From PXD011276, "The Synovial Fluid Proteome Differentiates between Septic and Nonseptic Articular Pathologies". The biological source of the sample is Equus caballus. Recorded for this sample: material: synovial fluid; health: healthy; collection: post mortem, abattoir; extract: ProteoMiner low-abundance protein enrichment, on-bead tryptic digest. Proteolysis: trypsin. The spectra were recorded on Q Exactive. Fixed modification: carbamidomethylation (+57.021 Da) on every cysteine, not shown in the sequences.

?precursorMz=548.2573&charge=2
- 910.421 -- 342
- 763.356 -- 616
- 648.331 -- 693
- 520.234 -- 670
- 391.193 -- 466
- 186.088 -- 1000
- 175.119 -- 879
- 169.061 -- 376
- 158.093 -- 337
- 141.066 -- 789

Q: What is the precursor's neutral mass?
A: 1094.500 Da, found by subtracting 1.00728 from the m/z and multiplying the difference by 2.

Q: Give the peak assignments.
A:
* 158.093 = a2
* 169.061 = b2-NH3
* 175.119 = y1
* 186.088 = b2
* 391.193 = y3
* 520.234 = y4
* 648.331 = y5
* 763.356 = y6
* 910.421 = y7

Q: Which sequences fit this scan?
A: ANFDKESER (high)

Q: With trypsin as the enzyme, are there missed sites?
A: Yes, 1; the enzyme did not cut after K5.

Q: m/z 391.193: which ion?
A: The signal at m/z 391.193 corresponds to y3, namely the last 3 residues (SER), charge 1+.

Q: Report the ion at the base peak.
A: You are looking at b2 at m/z 186.088, which corresponds to the first 2 residues (AN), charge 1+.

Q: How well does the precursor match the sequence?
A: Theory gives m/z 548.2569; the error is then +0.7 ppm.